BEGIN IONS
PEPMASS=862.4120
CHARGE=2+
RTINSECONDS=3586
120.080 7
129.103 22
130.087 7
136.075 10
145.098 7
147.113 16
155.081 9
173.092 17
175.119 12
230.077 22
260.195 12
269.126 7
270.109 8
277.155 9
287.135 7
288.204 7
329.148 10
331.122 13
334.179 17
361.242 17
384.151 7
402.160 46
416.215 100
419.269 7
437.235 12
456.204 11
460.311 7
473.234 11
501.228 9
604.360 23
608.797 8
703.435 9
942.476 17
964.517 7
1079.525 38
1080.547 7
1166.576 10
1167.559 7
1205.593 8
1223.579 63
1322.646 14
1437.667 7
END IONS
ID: ATNDVGSDTC[Carbamidomethyl]VGSVTLK
Confidence: 99%
Mods: carbamidomethylation on C10
Elemental formula: C69H118N20O29S
Theoretical neutral mass: 1722.8094 Da
Precursor error: +0.0 ppm
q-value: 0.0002
Observed mass: 1722.809 Da
Labelled peaks:
| m/z | ion |
|---|---|
| 1223.579 | y(12) |
| 402.160 | b(4) |
| 1079.525 | y(10) |
| 604.360 | y(6) |
| 129.103 | y(1)-H2O |
| 230.077 | int ND |
| 173.092 | b(2) |
| 361.242 | y(3) |
| 147.113 | y(1) |
| 1322.646 | y(13) |
| 331.122 | int TND |
| 260.195 | y(2) |
| 473.234 | a(5) |
| 1166.576 | y(11) |
| 501.228 | b(5) |
| 155.081 | b(2)-H2O |
| 703.435 | y(7) |
| 1205.593 | y(12)-H2O |
| 270.109 | b(3)-NH3 |
| 384.151 | b(4)-H2O |
| 130.087 | y(1)-NH3 |
| 145.098 | a(2) |
| 269.126 | b(3)-H2O |
| 1437.667 | y(14) |
| 287.135 | b(3) |
| 460.311 | y(4) |
| 964.517 | y(9) |

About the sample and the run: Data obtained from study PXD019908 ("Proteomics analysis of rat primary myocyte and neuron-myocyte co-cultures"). Derived from Rattus norvegicus. The sample: material: neonatal cardiomyocyte and sympathetic neuron co-culture cells; treatment: co-culture with sympathetic stellate neurons. The enzyme used for digestion was trypsin. Note that the instrument was Q Exactive.